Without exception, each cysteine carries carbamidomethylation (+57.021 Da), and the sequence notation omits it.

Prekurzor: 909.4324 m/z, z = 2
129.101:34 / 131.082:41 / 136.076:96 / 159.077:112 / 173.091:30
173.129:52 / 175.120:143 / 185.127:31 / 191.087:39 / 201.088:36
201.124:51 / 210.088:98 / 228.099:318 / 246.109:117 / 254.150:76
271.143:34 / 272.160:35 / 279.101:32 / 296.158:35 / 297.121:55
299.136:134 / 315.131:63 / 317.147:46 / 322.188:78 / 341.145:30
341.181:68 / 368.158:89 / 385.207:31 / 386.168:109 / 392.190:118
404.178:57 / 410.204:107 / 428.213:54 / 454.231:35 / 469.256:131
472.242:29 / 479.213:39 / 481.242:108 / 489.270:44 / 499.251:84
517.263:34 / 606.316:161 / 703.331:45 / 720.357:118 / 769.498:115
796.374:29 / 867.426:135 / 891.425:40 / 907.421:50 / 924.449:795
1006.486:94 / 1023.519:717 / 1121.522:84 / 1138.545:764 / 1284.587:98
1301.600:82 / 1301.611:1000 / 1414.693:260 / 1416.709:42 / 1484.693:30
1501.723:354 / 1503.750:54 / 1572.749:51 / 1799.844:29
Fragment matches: 175.120: y1 | 322.188: y2 | 469.256: y3 | 606.316: y4 | 720.357: y5 | 867.426: y6 | 924.449: y7 | 1023.519: y8 | 1138.545: y9 | 1301.611: y10 | 1414.693: y11 | 1501.723: y12 | 159.077: b2 | 246.109: b3 | 317.147: b4 | 404.178: b5 | 517.263: b6 | 703.331: y5-NH3 | 907.421: y7-NH3 | 1006.486: y8-NH3 | 1121.522: y9-NH3 | 1284.587: y10-NH3 | 1484.693: y12-NH3 | 228.099: b3-H2O | 299.136: b4-H2O | 386.168: b5-H2O | 499.251: b6-H2O | 131.082: a2 | 489.270: a6 | 173.129: internal SL-CO | 201.124: internal SL | 254.150: internal ASL-H2O | 272.160: internal ASL | 479.213: internal SLYD | 136.076: imm(Y)
Candidate: ASSASLYDVGFNHFFR
Probability correct: 99%
Modifications: none
Chemical formula: C84H116N22O24
Monoisotopic mass: 1816.8533 Da
Intensity explained: 80%
Bonds covered: 14 of 15
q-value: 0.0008
Protein: Pyruvate dehydrogenase E1 component (aceE1, A0ABY3Z6V9)
Protein's organism: Streptomyces rimosus
Measured neutral mass: 1816.850 Da

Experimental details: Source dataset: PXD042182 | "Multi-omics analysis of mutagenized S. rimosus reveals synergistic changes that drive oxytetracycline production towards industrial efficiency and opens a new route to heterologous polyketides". The sample comes from Streptomyces rimosus subsp. rimosus. Experimental condition: material: cells. The protease here was trypsin. The instrument was Q Exactive HF. The peak lists were processed by MaxQuant, which moves fragments of known charge to their 1+ m/z.